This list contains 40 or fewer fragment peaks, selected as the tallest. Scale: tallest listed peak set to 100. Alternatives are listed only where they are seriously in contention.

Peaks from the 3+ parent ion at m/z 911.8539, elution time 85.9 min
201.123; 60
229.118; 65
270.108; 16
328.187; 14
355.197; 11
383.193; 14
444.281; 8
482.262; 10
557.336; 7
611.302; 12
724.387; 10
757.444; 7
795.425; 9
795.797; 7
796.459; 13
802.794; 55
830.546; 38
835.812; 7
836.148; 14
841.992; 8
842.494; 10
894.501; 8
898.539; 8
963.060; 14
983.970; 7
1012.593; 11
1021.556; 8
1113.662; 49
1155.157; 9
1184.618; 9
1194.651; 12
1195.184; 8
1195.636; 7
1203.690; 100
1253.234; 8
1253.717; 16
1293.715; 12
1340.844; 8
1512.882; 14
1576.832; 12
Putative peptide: DIVPGDIVEIAVGDKVPADIRLTSIK
Chance of being right: 0.90
Modifications: none
Calculated mass: 2732.5324 Da
Precursor mass error: +2.7 ppm
Protein: Sarcoplasmic/endoplasmic reticulum calcium ATPase 2 (ATP2A2, P16615)
Organism: Homo sapiens
Marked peaks: 830.546 = y7; 1113.662 = y10; 557.336 = y10²⁺; 1340.844 = y12; 1512.882 = y14; 841.992 = y16²⁺; 898.539 = y17²⁺; 963.060 = y18²⁺; 1012.593 = y19²⁺; 1155.157 = y22²⁺; 1203.690 = y23²⁺; 802.794 = y23³⁺; 1253.234 = y24²⁺; 835.812 = y24³⁺; 229.118 = b2; 328.187 = b3; 482.262 = b5; 1195.184 = y23-NH3²⁺; 201.123 = a2; 270.108 = int PGD; 383.193 = int PGDI; 611.302 = int PGDIVE; 836.148 = y24³⁺ 13C; 842.494 = y16²⁺ 13C

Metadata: Sample: Homo sapiens. Protein cleavage by trypsin. These are HCD spectra.